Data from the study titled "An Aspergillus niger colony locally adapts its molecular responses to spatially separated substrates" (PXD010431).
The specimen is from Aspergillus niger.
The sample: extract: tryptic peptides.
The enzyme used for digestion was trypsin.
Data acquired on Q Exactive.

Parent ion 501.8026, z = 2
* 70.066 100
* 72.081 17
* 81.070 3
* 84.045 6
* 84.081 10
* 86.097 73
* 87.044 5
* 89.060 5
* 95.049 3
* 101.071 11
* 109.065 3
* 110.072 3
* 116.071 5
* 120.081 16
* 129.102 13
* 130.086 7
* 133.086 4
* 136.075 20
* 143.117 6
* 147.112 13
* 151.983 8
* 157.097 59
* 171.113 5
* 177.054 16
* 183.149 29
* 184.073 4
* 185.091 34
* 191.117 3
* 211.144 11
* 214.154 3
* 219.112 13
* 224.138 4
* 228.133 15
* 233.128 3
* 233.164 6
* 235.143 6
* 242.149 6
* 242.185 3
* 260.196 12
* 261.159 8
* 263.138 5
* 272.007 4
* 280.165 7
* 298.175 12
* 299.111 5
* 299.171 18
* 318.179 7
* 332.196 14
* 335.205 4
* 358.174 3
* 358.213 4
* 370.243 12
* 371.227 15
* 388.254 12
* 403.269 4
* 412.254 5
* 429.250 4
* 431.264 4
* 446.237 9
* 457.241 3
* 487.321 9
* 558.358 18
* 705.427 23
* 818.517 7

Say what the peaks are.
147.112 y1 +K | 260.196 y2 +L | 388.254 y3 +Q | 487.321 y4 +V | 558.358 y5 +A | 705.427 y6 +F | 818.517 y7 +L | 185.091 b2 +SP | 298.175 b3 +L | 129.102 y1-H2O | 130.086 y1-NH3 | 242.185 y2-H2O | 370.243 y3-H2O | 371.227 y3-NH3 | 280.165 b3-H2O | 157.097 a2 | 143.117 AV-CO internal | 171.113 AV internal | 183.149 PL-CO internal | 191.117 FA-CO internal | 211.144 PL internal | 214.154 QL-CO internal | 219.112 FA internal | 228.133 VQ internal | 233.164 LF-CO internal | 242.149 QL internal | 261.159 LF internal | 299.171 AVQ internal | 318.179 FAV internal | 332.196 LFA internal | 358.213 PLF internal | 412.254 AVQL internal | 429.250 PLFA internal | 431.264 LFAV internal | 446.237 FAVQ internal | 70.066 imm. P | 72.081 imm. V | 84.045 imm. Q-NH3 | 84.081 imm. K-NH3 | 86.097 imm. L/I | 101.071 imm. Q | 120.081 imm. F

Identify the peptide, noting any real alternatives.
SPLFAVQLK
Chance of being right: 0.99

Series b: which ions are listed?
b2 and b3.

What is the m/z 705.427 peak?
The peak at m/z 705.427 comes from y6, that is, the last 6 residues (FAVQLK), charge 1+.

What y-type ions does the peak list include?
y1, y2, y3, y4, y5, y6 and y7.